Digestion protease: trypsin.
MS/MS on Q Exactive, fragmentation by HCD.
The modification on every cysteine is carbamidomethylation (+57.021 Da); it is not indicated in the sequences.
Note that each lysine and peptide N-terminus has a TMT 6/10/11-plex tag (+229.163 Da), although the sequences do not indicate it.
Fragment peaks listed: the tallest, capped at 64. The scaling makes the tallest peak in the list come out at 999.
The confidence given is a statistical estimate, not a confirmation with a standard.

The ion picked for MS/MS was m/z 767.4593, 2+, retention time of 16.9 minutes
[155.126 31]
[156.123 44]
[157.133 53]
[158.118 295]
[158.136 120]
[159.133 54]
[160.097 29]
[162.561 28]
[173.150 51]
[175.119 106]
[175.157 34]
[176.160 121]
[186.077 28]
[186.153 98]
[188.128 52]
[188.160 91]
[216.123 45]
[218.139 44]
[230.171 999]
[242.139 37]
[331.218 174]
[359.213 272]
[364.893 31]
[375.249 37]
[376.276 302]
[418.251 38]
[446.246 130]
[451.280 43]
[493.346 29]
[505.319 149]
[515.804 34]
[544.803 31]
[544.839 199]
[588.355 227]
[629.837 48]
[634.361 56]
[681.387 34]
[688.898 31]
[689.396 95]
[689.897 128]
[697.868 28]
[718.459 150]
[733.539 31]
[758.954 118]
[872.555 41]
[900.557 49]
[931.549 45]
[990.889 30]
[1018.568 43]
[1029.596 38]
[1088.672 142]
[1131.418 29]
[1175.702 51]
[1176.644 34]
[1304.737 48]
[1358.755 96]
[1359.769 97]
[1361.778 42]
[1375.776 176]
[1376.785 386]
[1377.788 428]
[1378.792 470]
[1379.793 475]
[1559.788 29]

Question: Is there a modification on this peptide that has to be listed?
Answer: Negative.

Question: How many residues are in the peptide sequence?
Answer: The peptide is 7 residues long.

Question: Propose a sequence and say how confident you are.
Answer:
#1 ESPKEEK (0.90)

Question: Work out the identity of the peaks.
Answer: 376.276: y1, 505.319: y2, 634.361: y3, 1088.672: y5, 544.839: y5^2, 1175.702: y6, 588.355: y6^2, 359.213: b1, 446.246: b2, 900.557: b4, 1029.596: b5, 331.218: a1, 418.251: a2, 872.555: a4, 230.171: intact tag

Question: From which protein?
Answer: Neurofilament medium polypeptide (Nefm, P08553), residues 644 to 650.